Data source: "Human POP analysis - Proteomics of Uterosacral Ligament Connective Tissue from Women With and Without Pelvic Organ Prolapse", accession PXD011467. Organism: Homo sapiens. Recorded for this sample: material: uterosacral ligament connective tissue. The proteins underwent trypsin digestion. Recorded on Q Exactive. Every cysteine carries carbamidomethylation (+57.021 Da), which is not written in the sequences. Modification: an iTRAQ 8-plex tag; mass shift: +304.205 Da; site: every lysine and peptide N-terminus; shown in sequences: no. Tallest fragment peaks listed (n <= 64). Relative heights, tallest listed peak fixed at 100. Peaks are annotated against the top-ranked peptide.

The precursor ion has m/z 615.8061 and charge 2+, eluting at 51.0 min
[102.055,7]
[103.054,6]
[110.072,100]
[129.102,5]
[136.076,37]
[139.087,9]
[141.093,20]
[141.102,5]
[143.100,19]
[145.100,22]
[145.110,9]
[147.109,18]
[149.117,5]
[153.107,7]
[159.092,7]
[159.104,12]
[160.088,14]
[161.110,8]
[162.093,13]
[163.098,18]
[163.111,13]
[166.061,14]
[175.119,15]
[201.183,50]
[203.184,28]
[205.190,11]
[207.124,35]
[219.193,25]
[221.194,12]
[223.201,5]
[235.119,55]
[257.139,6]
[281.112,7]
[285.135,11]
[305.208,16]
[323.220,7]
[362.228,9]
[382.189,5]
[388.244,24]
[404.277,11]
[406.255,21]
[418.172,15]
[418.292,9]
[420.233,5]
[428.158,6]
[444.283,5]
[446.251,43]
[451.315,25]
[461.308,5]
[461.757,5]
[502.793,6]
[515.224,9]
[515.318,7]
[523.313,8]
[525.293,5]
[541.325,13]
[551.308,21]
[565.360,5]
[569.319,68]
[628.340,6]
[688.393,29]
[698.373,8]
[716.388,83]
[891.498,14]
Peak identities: imm H = 110.072, b3 = 716.388, b2 = 569.319, imm Y = 136.076, a3 = 688.393, b2-H2O = 551.308, b1 = 406.255, whole tag = 305.208, y3 = 418.172, a2 = 541.325, y4 = 515.224, b3-H2O = 698.373, y2 = 281.112
Top hit: TYFPHFD [very likely]
Formula: C53[13C]7H79N12[15N]O15
Matched intensity: 38%
Termini: one end was not made by the enzyme
Stretches of unproven order: F6-D7